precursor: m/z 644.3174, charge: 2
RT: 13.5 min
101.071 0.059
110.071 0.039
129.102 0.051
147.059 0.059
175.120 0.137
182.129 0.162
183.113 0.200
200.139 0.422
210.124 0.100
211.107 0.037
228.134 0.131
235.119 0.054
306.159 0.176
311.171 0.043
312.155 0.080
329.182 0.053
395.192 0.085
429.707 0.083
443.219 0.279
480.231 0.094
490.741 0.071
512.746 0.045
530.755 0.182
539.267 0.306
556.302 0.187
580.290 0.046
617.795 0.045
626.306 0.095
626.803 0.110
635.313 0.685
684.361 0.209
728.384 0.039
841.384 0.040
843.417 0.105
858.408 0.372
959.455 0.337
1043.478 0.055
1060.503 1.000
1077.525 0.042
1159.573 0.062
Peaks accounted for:
175.120,y1
306.159,y2
443.219,y3
556.302,y4
684.361,y5
858.408,y6
429.707,y6 2+
959.455,y7
480.231,y7 2+
1060.503,y8
530.755,y8 2+
1159.573,y9
580.290,y9 2+
228.134,b2
329.182,b3
841.384,y6-NH3
1043.478,y8-NH3
210.124,b2-H2O
211.107,b2-NH3
311.171,b3-H2O
312.155,b3-NH3
101.071,a1
200.139,a2
635.313,parent-H2O 2+
110.071,H immonium
Best match: QVTTC[Propionamide]QLHMR
Estimated probability: 90%
Mods: propionamide on C5
Chemical formula: C52H90N18O16S2
Share of listed intensity explained: 77%
Bonds covered: 9 of 9
Species: Akkermansia muciniphila
Residues whose order the peaks leave open: none

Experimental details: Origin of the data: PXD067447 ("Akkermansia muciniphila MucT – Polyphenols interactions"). Sample from Akkermansia muciniphila ATCC BAA-835. Sample details: strain: MucT (ATCC BAA-835); material: cells; medium: basal medium; treatment: vehicle control; time: 12 h. Digestion: trypsin. Instrument used: Orbitrap Exploris 480. Fragmentation used: HCD.